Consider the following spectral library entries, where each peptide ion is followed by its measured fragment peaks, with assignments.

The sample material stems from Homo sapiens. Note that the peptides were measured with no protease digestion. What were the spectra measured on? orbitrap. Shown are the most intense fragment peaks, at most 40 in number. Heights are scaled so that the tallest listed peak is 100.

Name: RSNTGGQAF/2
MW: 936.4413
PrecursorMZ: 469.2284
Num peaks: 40
70.07 18
72.08 7
75.06 11
84.04 18 immonium Q-NH3
84.08 32
101.07 13 immonium Q
110.07 12
120.08 69 immonium F
129.07 8
129.10 16
136.08 8
147.11 17
166.09 100 y1
171.19 9
182.08 5
186.09 13 int GQ
191.10 15
218.28 7
237.12 27 y2
254.16 5
386.69 6 b8^2
459.23 8 b4
459.78 7
516.25 43 b5
573.27 51 b6
578.37 9
590.30 26
673.34 36 a7
675.43 12
701.33 88 b7
718.46 8
727.34 9
744.37 52 a8
746.47 38
755.34 6 b8-NH3
772.37 34 b8
808.47 11
847.51 14
936.54 18
936.67 6
Assignment confidence: 0.99

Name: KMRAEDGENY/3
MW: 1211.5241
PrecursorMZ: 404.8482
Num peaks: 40
84.04 33 immonium E-H2O
84.08 66 immonium K-NH3
86.10 16
87.06 16 immonium N
91.05 8
102.06 26 immonium E
107.05 17
110.07 15
119.05 10
129.10 27
136.08 100 immonium Y
165.05 32
182.08 32 y1
205.10 15
233.09 25
261.09 13
344.13 14
355.73 8
366.18 7 b6^2
375.13 24
385.69 9 b7-H2O^2
386.18 14 b7-NH3^2
395.25 9
436.70 7
450.21 11 b8-H2O^2
516.23 8 b9^2
575.27 13
603.25 13
616.32 14 b5
660.27 11
712.33 32
714.32 22 b6-NH3
731.35 12 b6
771.34 10 b7-NH3
788.36 72 b7
789.33 11
882.37 10
889.43 26
917.42 57 b8
1014.44 11 b9-NH3
Assignment confidence: 0.99

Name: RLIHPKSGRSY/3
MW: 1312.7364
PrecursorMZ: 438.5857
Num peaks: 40
99.09 1
110.07 30 immonium H
112.09 4 immonium R-NH3
129.10 41
136.08 10 immonium Y
145.52 1
157.11 2
182.08 3 y1
219.68 3
225.17 2
226.15 18 int PK
246.67 4
270.19 3 b2
301.16 1 int SGR
316.18 9
340.67 2 y6-NH3^2
349.18 6 y6^2
355.28 11 a3
363.16 1
373.25 3 b6^2
383.28 23 b3
406.20 7
416.16 2
432.91 4 prec-NH3^3
475.31 2
476.34 3
482.24 6 y4
492.34 42 a4
503.31 6 b4-NH3
520.33 95 b4
534.30 2
551.26 2 y5-H2O
569.27 86 y5
631.36 3
680.34 2 y6-NH3
697.36 42 y6
776.40 9 y7-H2O
794.41 83 y7
1150.68 34
1313.74 100 prec
Assignment confidence: 0.99

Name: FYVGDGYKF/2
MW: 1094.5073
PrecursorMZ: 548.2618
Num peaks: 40
84.04 5
84.08 10 immonium K-NH3
86.10 29
101.07 4
110.07 2
120.08 100 immonium F
129.10 59
136.08 86 immonium Y
165.05 2
166.09 11 y1
182.08 6
219.12 2
219.15 4
219.79 3
235.14 5 int YV-CO
247.14 2
263.14 2 int YV
275.14 2
283.14 87 a2
292.16 6 int YK
294.18 22 y2
310.18 2
311.14 26 b2
329.14 2 int VGDG
347.13 5
365.15 9
393.14 6 int GDGY
457.24 2 y3
464.21 14 int DGYK
467.15 5
474.19 2
492.21 5
514.27 9 y4
620.30 2
629.29 2 y5
686.31 25 y6
720.40 2
785.38 36 y7
882.36 2
948.44 10 y8
Assignment confidence: 0.99

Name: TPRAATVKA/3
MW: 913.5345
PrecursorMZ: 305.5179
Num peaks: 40
70.07 17 immonium P
72.08 15 immonium V
74.06 78 a1
84.04 21
84.08 26 immonium K-NH3
86.10 3
90.06 4 y1
105.10 4
112.09 5 immonium R-NH3
113.59 4
123.12 7
129.10 100
201.12 5 y2-NH3
203.18 48
205.18 36
207.18 13
218.15 21 y2
247.01 4
247.23 10
254.16 6
263.90 34
281.92 17
286.92 6
317.22 3 y3
396.24 4 int PRAA
398.25 7 y8-H2O^2
407.75 3
418.27 4 y4
479.27 8 b5-H2O
497.28 25 b5
524.33 6
552.32 9
568.36 40
578.34 8
596.35 50 int PRAATV
742.46 18
795.48 8 y8-H2O
796.47 12 y8-NH3
813.50 42 y8
914.54 15 prec
Assignment confidence: 0.99

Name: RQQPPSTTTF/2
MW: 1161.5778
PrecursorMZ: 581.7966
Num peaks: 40
84.04 6 immonium Q-NH3
84.08 13
86.10 16
110.07 5
120.08 38 immonium F
129.10 18
136.08 22
157.10 6 int PS-CO
166.09 49 y1
175.11 4 int TT-CO
182.08 12
185.09 24 int PS
203.10 9 int TT
249.12 11 y2-H2O
267.13 52 y2
282.14 5 int PPS
285.17 9 b2
332.16 14
385.23 19 a3
413.23 100 b3
448.22 7
510.28 26 b4
676.35 9 b6-H2O
694.36 28 b6
750.37 40 y7
767.41 18 a7
777.40 19 b7-H2O
795.41 49 b7
842.42 7
852.43 17
860.43 17
868.46 36 a8
878.45 45 b8-H2O
896.46 43 b8
933.49 6
953.48 4
969.51 4 a9
979.50 43 b9-H2O
997.50 16 b9
1126.57 25
Assignment confidence: 0.99